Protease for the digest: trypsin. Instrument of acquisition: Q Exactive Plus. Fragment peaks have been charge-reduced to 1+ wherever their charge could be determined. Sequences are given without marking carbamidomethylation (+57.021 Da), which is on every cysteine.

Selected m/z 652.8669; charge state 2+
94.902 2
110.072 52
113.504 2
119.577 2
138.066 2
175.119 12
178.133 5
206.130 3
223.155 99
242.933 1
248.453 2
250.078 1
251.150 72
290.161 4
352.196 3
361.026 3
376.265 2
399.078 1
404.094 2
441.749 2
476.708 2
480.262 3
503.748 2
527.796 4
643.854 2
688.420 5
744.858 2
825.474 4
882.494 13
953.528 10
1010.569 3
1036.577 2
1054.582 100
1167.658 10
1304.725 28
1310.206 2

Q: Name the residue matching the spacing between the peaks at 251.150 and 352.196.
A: That is a gap of 101.046, so it matches threonine (T) (residue mass 101.048).

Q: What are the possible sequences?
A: {"HITAGHGIMLVR": "99%"}

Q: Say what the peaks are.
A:
175.119,y_1
688.420,y_6
825.474,y_7
882.494,y_8
441.749,y_8^2+
953.528,y_9
1054.582,y_10
527.796,y_10^2+
1167.658,y_11
251.150,b_2
352.196,b_3
480.262,b_5
1036.577,y_10-18
223.155,a_2
643.854,p-18^2+
1304.725,p
110.072,Imm-H

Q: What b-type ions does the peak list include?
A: b2, b3 and b5.

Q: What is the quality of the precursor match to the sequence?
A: The calculated m/z equals 652.8664; accordingly, the error equals +0.7 ppm.

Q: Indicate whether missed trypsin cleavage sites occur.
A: Zero missed sites.

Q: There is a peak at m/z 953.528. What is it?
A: The signal at m/z 953.528 corresponds to y_9, namely the last 9 residues (AGHGIMLVR), charge 1+.